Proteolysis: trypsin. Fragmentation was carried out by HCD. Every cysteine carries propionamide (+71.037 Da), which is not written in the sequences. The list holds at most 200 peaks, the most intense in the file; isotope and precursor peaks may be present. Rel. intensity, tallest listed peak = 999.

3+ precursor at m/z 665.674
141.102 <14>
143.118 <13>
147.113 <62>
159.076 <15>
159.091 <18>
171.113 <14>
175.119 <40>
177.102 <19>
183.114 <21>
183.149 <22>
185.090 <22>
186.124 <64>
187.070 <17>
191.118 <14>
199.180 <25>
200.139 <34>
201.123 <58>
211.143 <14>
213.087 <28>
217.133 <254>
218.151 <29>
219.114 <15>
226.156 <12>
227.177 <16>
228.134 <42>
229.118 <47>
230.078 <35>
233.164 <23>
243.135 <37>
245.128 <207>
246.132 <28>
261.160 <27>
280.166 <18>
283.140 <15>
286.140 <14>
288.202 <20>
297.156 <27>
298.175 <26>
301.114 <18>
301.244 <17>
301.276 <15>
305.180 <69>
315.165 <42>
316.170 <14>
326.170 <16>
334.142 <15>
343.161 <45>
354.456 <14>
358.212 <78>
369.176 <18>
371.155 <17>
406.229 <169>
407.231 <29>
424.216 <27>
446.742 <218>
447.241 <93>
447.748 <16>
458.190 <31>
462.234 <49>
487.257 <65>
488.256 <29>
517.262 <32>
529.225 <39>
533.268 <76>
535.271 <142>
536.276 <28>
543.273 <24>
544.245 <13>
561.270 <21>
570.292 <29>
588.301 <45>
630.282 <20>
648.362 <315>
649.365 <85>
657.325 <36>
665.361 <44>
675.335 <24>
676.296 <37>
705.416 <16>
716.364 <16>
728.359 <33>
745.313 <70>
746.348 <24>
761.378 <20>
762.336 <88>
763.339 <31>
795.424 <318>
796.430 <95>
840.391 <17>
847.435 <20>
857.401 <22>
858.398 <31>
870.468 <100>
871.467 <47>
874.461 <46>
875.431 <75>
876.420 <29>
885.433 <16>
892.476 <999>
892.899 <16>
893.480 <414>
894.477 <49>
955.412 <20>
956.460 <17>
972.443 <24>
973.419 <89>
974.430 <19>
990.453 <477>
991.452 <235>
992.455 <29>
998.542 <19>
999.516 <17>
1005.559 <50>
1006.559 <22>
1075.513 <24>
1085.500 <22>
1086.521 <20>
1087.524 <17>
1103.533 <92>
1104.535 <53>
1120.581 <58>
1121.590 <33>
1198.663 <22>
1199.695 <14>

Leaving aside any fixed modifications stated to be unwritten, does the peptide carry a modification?
None.

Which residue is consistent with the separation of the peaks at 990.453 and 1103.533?
The residue mass of leucine or isoleucine (L/I) is 113.084, which matches the gap of 113.080.

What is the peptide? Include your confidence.
GKEFADNLDIPFLETSAK, very high, 99%

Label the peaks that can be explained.
147.113 y1
218.151 y2
305.180 y3
406.229 y4
535.271 y5
648.362 y6
795.424 y7
892.476 y8
446.742 y8^2+
1005.559 y9
1120.581 y10
186.124 b2
315.165 b3
462.234 b4
533.268 b5
762.336 b7
875.431 b8
990.453 b9
1103.533 b10
200.139 y2-H2O
201.123 y2-NH3
517.262 y5-H2O
874.461 y8-H2O
297.156 b3-H2O
630.282 b6-H2O
745.313 b7-NH3
858.398 b8-NH3
972.443 b9-H2O
973.419 b9-NH3
847.435 a8
159.076 internal SA
183.149 internal IP-CO
187.070 internal AD
191.118 internal FA-CO
211.143 internal IP
217.133 internal PF-CO
219.114 internal FA
228.134 internal NL
229.118 internal LD
230.078 internal DN
233.164 internal FL-CO
243.135 internal LE
245.128 internal PF
261.160 internal FL
301.114 internal ADN
326.170 internal DIP
343.161 internal DNL
358.212 internal IPF
458.190 internal DNLD
487.257 internal PFLE
588.301 internal PFLET
675.335 internal PFLETS
246.132 internal PF isotope
316.170 b3 isotope
407.231 y4 isotope
447.241 y8^2+ isotope
488.256 internal PFLE isotope
536.276 y5 isotope
649.365 y6 isotope
763.339 b7 isotope
796.430 y7 isotope
893.480 y8 isotope
894.477 y8 2nd isotope
974.430 b9-NH3 isotope
991.452 b9 isotope
992.455 b9 2nd isotope
1006.559 y9 isotope
1104.535 b10 isotope
1121.590 y10 isotope

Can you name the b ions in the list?
b2, b3, b4, b5, b7, b8, b9 and b10.

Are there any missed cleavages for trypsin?
1 found, after K2.

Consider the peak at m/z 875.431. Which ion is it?
The peak at m/z 875.431 is assigned to b8, which represents the first 8 residues (GKEFADNL), charge 1+.

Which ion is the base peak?
Peak m/z 892.476 -> y8: the last 8 residues (PFLETSAK), charge 1+.